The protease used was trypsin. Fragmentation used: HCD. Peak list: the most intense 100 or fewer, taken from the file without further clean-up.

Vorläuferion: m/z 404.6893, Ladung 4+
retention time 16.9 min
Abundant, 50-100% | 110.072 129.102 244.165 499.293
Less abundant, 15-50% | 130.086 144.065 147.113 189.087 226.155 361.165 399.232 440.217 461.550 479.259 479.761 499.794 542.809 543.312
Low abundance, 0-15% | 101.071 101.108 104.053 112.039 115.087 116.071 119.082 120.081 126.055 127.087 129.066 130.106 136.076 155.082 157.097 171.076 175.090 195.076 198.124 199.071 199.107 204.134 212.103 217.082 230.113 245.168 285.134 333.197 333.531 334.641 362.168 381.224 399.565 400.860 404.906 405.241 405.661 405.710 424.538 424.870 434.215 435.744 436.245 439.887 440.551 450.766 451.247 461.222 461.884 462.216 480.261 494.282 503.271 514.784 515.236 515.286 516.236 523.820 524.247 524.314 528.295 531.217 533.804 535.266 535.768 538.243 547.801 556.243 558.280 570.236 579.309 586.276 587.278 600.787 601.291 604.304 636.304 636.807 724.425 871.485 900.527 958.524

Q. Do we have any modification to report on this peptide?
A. Yes, it is modified: oxidation on M8.

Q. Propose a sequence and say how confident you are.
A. DTQAMKEM[Oxidation]HFHPK
Estimated confidence: 0.90
Alternatives: DTQAM[Oxidation]KEMHFHPK (confidence 0.05)

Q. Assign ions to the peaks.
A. 101.07 (Imm-Q), 101.11 (Imm-K), 104.05 (Imm-M), 110.07 (Imm-H), 120.08 (Imm-F), 129.10 (y_1-H2O+), 130.09 (y_1-NH3+), 130.11 (y_1-H2O+ isotope), 147.11 (y_1+), 189.09 (a_2+), 199.07 (b_2-H2O+), 217.08 (b_2+), 226.16 (y_2-H2O+), 244.17 (y_2+), 245.17 (y_2+ isotope), 381.22 (y_3+), 400.86 (y_9+++), 424.54 (y_10+++), 424.87 (y_10+++ isotope), 528.30 (y_4+), 535.27 (y_8++), 535.77 (y_8++ isotope), 600.79 (y_9++), 601.29 (y_9++ isotope), 604.30 (y_10-CH4SO++), 636.30 (y_10++), 636.81 (y_10++ isotope)

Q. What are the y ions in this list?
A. y1, y2, y3, y4, y8, y9 and y10.